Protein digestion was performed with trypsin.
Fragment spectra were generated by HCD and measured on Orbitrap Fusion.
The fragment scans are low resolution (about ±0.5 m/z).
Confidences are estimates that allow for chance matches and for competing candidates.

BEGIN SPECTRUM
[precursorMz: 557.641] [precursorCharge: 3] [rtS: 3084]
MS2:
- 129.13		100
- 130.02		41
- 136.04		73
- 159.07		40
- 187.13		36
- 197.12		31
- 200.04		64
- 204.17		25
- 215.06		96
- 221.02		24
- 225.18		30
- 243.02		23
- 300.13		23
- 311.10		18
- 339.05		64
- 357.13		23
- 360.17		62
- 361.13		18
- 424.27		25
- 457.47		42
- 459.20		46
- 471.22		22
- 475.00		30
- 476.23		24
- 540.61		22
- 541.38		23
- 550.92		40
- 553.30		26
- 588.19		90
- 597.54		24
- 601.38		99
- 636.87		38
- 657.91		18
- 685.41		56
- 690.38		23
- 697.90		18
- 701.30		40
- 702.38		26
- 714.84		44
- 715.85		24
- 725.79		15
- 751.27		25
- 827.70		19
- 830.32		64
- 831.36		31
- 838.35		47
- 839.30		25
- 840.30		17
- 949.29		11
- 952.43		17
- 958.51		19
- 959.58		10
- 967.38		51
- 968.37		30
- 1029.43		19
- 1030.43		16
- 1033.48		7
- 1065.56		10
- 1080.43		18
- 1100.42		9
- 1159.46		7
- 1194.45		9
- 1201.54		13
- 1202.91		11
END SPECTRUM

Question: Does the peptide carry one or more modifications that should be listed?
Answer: Negative.

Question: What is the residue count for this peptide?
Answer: A total of 16 residues.

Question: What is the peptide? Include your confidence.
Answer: ELNITAAKEIEVGAGR
Probability: 99%

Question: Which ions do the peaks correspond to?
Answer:
215.06  a2
243.02  b2
339.05  b3-H2O
357.13  b3
360.17  y4
361.13  y4 iso1
459.20  y5
550.92  y11^2
553.30  b5-H2O
588.19  y6
601.38  y12^2
657.91  y13^2
701.30  y7
714.84  y14^2
830.32  y8
831.36  y8 iso1
952.43  b9-H2O
958.51  y9
959.58  y9 iso1
1029.43  y10
1065.56  b10-H2O
1100.42  y11
1201.54  y12

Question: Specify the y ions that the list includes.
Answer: y4, y5, y6, y7, y8, y9, y10, y11, y12, y13 and y14.